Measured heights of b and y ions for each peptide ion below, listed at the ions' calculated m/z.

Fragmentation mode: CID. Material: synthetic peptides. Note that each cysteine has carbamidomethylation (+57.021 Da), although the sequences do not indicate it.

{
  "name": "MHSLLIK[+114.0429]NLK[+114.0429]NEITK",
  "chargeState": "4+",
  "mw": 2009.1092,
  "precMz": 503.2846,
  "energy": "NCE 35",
  "moz": [147.113, 181.126, 235.115, 248.160, 269.107, 291.657, 302.669, 320.522, 348.199, 356.139, 358.536, 361.245, 388.890, 423.738, 439.249, 469.223, 476.944, 480.280, 490.287, 507.617, 514.638, 526.289, 537.301, 550.631, 552.333, 581.344, 582.307, 588.326, 604.330, 622.008, 627.030, 658.370, 695.391, 703.900, 714.912, 760.922, 771.454, 825.443, 827.996, 846.468],
  "y": [1, 1, 1, 10, 15, 3, 3, 2, 8, 10, 7, 16, 6, 26, 32, 47, 52, 20, 28, 1, 5, 7, 49, 8, 4, 18, 80, 9, 55, 14, 38, 100, 33, 4, 70, 3, 10, 6, 1, 4],
  "annotation": ["y1", "y3^2+", "b4^2+", "y2", "b2", "b5^2+", "y5^2+", "y7^3+", "b6^2+", "b3", "y8^3+", "y3", "b9^3+", "y6^2+", "y9^3+", "b4", "y10^3+", "y7^2+", "y4", "b11^3+", "y11^3+", "b8^2+", "y8^2+", "b12^3+", "y12^3+", "y13^3+", "b5", "b13^3+", "y5", "b14^3+", "y14^3+", "y9^2+", "b6", "b10^2+", "y10^2+", "b11^2+", "y11^2+", "b12^2+", "y12^2+", "y6"]
}

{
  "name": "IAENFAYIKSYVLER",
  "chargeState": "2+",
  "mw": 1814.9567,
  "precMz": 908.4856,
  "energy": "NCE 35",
  "moz": [304.162, 314.171, 417.246, 428.214, 447.756, 504.298, 516.314, 575.282, 585.830, 621.348, 646.320, 679.377, 694.882, 700.366, 751.904, 756.909, 766.409, 809.383, 816.425, 821.430, 851.944, 894.504, 922.467, 1007.588, 1050.562, 1137.594, 1170.652, 1241.689, 1300.657, 1388.757, 1399.726, 1502.800, 1512.810, 1631.843, 1641.852],
  "y": [3, 1, 11, 3, 1, 2, 12, 8, 4, 5, 7, 30, 14, 1, 54, 1, 98, 20, 51, 1, 32, 89, 11, 81, 2, 11, 100, 80, 3, 19, 7, 7, 4, 3, 9],
  "annotation": ["y2", "b3", "y3", "b4", "y7^2+", "y8^2+", "y4", "b5", "y9^2+", "y10^2+", "b6", "y5", "y11^2+", "b12^2+", "y12^2+", "b13^2+", "y6", "b7", "y13^2+", "b14^2+", "y14^2+", "y7", "b8", "y8", "b9", "b10", "y9", "y10", "b11", "y11", "b12", "y12", "b13", "y13", "b14"]
}

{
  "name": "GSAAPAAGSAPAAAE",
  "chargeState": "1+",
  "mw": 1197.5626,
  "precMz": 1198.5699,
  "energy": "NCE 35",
  "moz": [455.225, 458.225, 526.262, 529.262, 583.283, 616.294, 670.315, 673.315, 741.353, 744.352, 838.405, 909.442, 912.442, 980.480, 983.479, 1051.517, 1054.516, 1141.548],
  "y": [4, 18, 10, 13, 3, 3, 5, 11, 55, 10, 3, 13, 100, 45, 23, 43, 6, 2],
  "annotation": ["b6", "y5", "b7", "y6", "b8", "y7", "b9", "y8", "b10", "y9", "b11", "b12", "y11", "b13", "y12", "b14", "y13", "y14"]
}

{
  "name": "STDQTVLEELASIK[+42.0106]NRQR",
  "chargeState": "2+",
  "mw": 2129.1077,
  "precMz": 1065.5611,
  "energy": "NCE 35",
  "moz": [459.279, 564.336, 628.857, 632.289, 693.378, 743.427, 749.920, 799.455, 849.979, 856.511, 874.415, 914.008, 943.543, 971.521, 978.505, 1003.458, 1014.580, 1116.542, 1127.664, 1187.579, 1256.707, 1385.750, 1498.834, 1827.945, 1956.003],
  "y": [1, 8, 9, 1, 2, 2, 3, 3, 5, 3, 3, 100, 3, 10, 1, 2, 3, 2, 7, 1, 5, 2, 1, 2, 3],
  "annotation": ["y3", "y9^2+", "y10^2+", "b6", "y11^2+", "y5", "y12^2+", "y13^2+", "y14^2+", "y6", "b8", "y15^2+", "y7", "y16^2+", "b17^2+", "b9", "y8", "b10", "y9", "b11", "y10", "y11", "y12", "b16", "b17"]
}

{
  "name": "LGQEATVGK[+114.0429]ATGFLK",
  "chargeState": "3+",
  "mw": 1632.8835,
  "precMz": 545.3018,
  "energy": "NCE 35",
  "moz": [171.113, 260.197, 283.171, 299.171, 407.265, 428.214, 439.758, 464.287, 468.269, 499.251, 517.803, 535.285, 565.334, 568.327, 585.809, 600.299, 603.846, 636.372, 668.367, 687.854, 699.367, 732.396, 744.396, 756.389, 760.907, 878.509, 935.531, 1034.599, 1135.647, 1206.684],
  "y": [6, 4, 2, 9, 4, 8, 18, 22, 69, 13, 33, 3, 30, 28, 5, 7, 37, 38, 70, 2, 9, 69, 6, 1, 100, 3, 13, 2, 1, 1],
  "annotation": ["b2", "y2", "y5^2+", "b3", "y3", "b4", "y7^2+", "y4", "y8^2+", "b5", "y9^2+", "b10^2+", "y5", "y10^2+", "b11^2+", "b6", "y11^2+", "y6", "y12^2+", "b13^2+", "b7", "y13^2+", "b14^2+", "b8", "y14^2+", "y7", "y8", "y9", "y10", "y11"]
}

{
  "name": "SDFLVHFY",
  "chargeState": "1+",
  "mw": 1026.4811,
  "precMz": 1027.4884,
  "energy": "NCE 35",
  "moz": [329.150, 350.135, 463.219, 466.208, 562.287, 565.277, 678.361, 699.346, 825.429, 846.414],
  "y": [2, 3, 4, 37, 10, 6, 1, 52, 22, 100],
  "annotation": ["y2", "b3", "b4", "y3", "b5", "y4", "y5", "b6", "y6", "b7"]
}

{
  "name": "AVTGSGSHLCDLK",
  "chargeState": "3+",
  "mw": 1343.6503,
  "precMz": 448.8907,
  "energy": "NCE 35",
  "moz": [171.113, 260.197, 272.160, 436.718, 508.745, 535.254, 537.256, 543.238, 587.780],
  "y": [8, 17, 2, 4, 2, 6, 9, 4, 100],
  "annotation": ["b2", "y2", "b3", "y7^2+", "y9^2+", "y4", "y10^2+", "b11^2+", "y11^2+"]
}